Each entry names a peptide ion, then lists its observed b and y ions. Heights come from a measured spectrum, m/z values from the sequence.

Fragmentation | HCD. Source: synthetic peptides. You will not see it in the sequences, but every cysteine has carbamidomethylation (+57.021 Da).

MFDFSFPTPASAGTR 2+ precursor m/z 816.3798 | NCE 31
<pre>
175.119[1] = y1+
279.116[6] = b2+
330.177[1] = y7++
333.188[1] = y3+
394.143[20] = b3+
404.225[1] = y4+
429.227[1] = y9++
491.257[2] = y5+
502.762[2] = y10++
541.212[2] = b4+
562.294[1] = y6+
628.244[3] = b5+
659.347[12] = y7+
760.395[4] = y8+
775.312[1] = b6+
857.448[100] = y9+
1004.516[20] = y10+
1091.548[19] = y11+
1238.616[5] = y12+
1353.643[5] = y13+
1500.712[1] = y14+
</pre>

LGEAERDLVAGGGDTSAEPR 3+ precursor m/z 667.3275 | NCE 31
<pre>
171.113[20] = b2+
175.119[8] = y1+
272.172[86] = y2+
300.155[9] = b3+
330.669[4] = y6++
371.193[3] = b4+
386.185[18] = b7++
401.214[15] = y3+
442.727[25] = b8++
445.204[3] = y9++
472.251[39] = y4+
473.715[6] = y10++
492.261[9] = b9++
500.235[7] = b5+
509.233[8] = y11++
527.780[2] = b10++
556.291[2] = b11++
558.768[1] = y12++
559.283[73] = y5+
613.312[2] = b13++
660.331[71] = y6+
670.826[2] = b14++
721.350[3] = b15++
750.874[6] = y15++
771.363[38] = b7+
775.358[24] = y7+
815.395[10] = y16++
832.380[31] = y8+
850.914[20] = y17++
884.447[89] = b8+
889.401[44] = y9+
915.435[13] = y18++
943.946[35] = y19++
946.422[100] = y10+
983.516[66] = b9+
1017.460[74] = y11+
1054.553[33] = b10+
1111.574[11] = b11+
1116.528[5] = y12+
1168.596[7] = b12+
1225.617[4] = b13+
1229.612[2] = y13+
1340.644[5] = b14+
</pre>

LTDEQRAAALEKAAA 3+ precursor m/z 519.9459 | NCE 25
<pre>
161.092[4] = y2+
215.139[21] = b2+
232.129[1] = y3+
301.679[2] = y6++
330.166[1] = b3+
360.224[2] = y4+
372.188[1] = b6++
407.706[2] = b7++
443.225[5] = b8++
459.209[2] = b4+
478.743[4] = b9++
486.285[2] = y10++
489.267[5] = y5+
535.285[1] = b10++
550.315[8] = y11++
602.351[5] = y6+
614.836[11] = y12++
663.854[2] = b12++
672.349[100] = y13++
699.373[2] = b13++
722.873[67] = y14++
734.891[2] = b14++
744.425[2] = y8+
956.480[2] = b9+
</pre>

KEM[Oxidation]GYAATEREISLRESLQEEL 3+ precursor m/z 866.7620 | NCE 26
<pre>
132.102[27] = y1+
258.145[15] = b2+
641.790[20] = b11++
801.428[25] = y13++
916.473[23] = y15++
951.992[22] = y16++
987.511[58] = y17++
1041.020[21] = b18++
1069.042[17] = y18++
1097.553[86] = y19++
1171.071[100] = y20++
1203.622[77] = y10+
1235.592[91] = y21++
</pre>